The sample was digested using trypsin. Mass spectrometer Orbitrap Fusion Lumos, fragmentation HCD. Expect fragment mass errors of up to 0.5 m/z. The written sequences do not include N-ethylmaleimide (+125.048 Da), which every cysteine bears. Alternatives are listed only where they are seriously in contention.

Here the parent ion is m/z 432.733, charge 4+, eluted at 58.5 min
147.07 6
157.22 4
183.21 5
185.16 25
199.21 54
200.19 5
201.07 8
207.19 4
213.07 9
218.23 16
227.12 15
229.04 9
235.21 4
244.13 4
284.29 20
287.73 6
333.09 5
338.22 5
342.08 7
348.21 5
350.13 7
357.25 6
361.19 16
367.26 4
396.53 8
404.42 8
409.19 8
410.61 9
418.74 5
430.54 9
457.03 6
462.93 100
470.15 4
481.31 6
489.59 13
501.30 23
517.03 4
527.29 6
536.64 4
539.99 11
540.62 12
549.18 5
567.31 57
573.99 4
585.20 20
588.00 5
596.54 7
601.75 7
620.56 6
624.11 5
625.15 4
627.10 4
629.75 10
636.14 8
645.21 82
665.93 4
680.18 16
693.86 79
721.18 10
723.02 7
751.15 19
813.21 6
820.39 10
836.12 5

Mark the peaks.
147.07 -> y1, 218.23 -> y2, 333.09 -> y3, 470.15 -> y4, 567.31 -> y5, 284.29 -> y5++, 540.62 -> y9++, 645.21 -> y11++, 693.86 -> y12++, 501.30 -> y13+++, 227.12 -> b2, 342.08 -> b3, 629.75 -> b11++, 201.07 -> y2-NH3, 199.21 -> a2, 462.93 -> y12+++ or y8-H2O++

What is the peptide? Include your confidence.
1. LLDPPLHEFVPHDAK (very high, 99%)

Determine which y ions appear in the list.
y1, y2, y3, y4, y5, y9, y11, y12 and y13.

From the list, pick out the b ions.
b2, b3 and b11.

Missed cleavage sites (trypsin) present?
None.

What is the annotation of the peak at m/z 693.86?
The m/z 693.86 peak is y12++, meaning the last 12 residues (PPLHEFVPHDAK), charge 2+.